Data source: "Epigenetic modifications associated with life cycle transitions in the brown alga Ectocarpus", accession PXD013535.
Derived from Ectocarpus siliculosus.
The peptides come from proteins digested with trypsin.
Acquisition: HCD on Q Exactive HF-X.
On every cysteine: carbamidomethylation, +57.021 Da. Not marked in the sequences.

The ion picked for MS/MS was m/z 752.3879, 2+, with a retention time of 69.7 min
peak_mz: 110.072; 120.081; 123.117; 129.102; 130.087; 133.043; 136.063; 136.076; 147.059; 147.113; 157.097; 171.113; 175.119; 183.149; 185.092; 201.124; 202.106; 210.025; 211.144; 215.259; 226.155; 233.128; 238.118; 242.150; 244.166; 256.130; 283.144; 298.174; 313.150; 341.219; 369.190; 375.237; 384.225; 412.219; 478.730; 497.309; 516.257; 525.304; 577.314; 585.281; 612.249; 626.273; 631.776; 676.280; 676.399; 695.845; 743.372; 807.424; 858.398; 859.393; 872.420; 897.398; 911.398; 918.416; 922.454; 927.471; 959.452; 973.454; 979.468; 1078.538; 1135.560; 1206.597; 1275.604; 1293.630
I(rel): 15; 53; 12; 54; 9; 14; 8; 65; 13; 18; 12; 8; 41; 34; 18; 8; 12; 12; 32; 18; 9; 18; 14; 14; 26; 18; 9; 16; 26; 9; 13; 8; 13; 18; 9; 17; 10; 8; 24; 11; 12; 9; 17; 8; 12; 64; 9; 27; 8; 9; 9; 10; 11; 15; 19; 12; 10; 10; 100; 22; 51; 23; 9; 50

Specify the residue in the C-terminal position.
It is arginine (R).

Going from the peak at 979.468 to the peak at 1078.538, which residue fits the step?
gap=99.070; residue=valine (V); residue mass=99.068

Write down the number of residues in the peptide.
15 residues.

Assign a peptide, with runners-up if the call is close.
1. LPSAGVGDMVMATVR, probability 0.99

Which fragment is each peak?
y1 (175.12), y3 (375.24), y5 (577.31), y7 (807.42), y8 (922.45), y9 (979.47), y10 (1078.54), y11 (1135.56), y12 (1206.60), y13 (1293.63), y14 2+ (695.85), b2 (211.14), b3 (298.17), b6 (525.30), a2 (183.15), a6 (497.31), internal GV-CO (129.10), internal GV (157.10), internal PS (185.09), internal TV (201.12), internal PSA-H2O (238.12), internal PSA (256.13), internal PSAG (313.15), internal PSAGV (412.22)